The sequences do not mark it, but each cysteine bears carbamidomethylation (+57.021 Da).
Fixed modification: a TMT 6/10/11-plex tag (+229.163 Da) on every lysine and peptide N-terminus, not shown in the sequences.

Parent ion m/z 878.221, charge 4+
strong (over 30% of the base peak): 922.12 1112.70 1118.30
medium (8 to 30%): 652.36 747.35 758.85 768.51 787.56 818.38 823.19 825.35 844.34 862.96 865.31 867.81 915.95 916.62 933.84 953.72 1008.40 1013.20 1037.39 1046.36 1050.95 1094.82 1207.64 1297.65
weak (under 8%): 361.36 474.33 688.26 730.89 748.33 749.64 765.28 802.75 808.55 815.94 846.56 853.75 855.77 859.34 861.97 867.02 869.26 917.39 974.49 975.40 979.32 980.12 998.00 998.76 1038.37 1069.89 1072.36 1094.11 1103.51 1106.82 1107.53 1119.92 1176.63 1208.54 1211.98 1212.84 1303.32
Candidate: MLTGDAVGIAKETCRQLGLGTNIYNAER
P(correct): 0.99
PTMs: only the fixed ones; Theoretical neutral mass: 3508.8536 Da; Explained intensity: 56%; Cleavages seen: 16 of 27; Precursor neutral mass: 3508.855 Da; Order taken from the database: T3-D5, I9-A10, T13-L17, T21-N22, Y24-E27
Assignments: {"361.36": "b1", "474.33": "b2", "652.36": "y5", "747.35": "b5", "758.85": "b11^2+", "765.28": "y6", "768.51": "b17^3+", "787.56": "b18^3+", "818.38": "b6", "823.19": "b12^2+", "825.35": "b19^3+", "844.34": "b20^3+", "865.31": "y21^3+", "915.95": "b22^3+ or y23-18^3+", "922.12": "y23^3+", "933.84": "y16^2+", "953.72": "b14^2+ or b23^3+", "974.49": "b8", "975.40": "b8 isotope", "998.00": "y17^2+", "1013.20": "y26^3+", "1037.39": "y9", "1038.37": "y9 isotope", "1050.95": "y27^3+", "1112.70": "b27^3+", "1176.63": "y18^2+", "1207.64": "y11", "1208.54": "y11 isotope", "1297.65": "y21^2+"}

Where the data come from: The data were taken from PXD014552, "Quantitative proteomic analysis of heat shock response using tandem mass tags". This sample is of Saccharomyces cerevisiae origin. Fragment masses are of low resolution, good to about 0.5 m/z.